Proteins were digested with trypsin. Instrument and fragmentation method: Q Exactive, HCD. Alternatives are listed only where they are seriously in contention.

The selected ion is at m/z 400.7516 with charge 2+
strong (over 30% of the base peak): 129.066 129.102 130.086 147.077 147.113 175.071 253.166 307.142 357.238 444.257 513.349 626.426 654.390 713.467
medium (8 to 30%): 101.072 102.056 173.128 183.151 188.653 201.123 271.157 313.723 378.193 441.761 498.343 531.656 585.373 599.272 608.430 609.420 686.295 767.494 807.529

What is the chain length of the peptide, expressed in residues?
Length: 7 residues.

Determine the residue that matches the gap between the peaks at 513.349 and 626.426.
They sit 113.077 apart, and that matches leucine or isoleucine (L/I) (residue mass 113.084).

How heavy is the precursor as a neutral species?
799.489 Da; that is (m/z − 1.00728) times 2.

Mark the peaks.
147.113 (y1) | 130.086 (y1-NH3) | 129.102 (y1-H2O) | 147.077 (a2) | 626.426 (y5) | 357.238 (y6^2) | 654.390 (b6) | 444.257 (b4) | 175.071 (b2) | 513.349 (y4) | 713.467 (y6) | 173.128 (int. SL-CO) | 271.157 (b5^2) | 313.723 (y5^2) | 201.123 (int. SL)

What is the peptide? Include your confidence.
* SSLRPLK - confident, 99%

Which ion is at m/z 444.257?
The peak at m/z 444.257 is assigned to b4, which represents the first 4 residues (SSLR), charge 1+.

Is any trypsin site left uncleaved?
No.

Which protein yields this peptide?
Alpha-2-macroglobulin (LOC106580937, A0ABM3DLD8), residues 1401 to 1407 (shared; other genes: 3).

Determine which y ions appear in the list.
y1, y4, y5 and y6.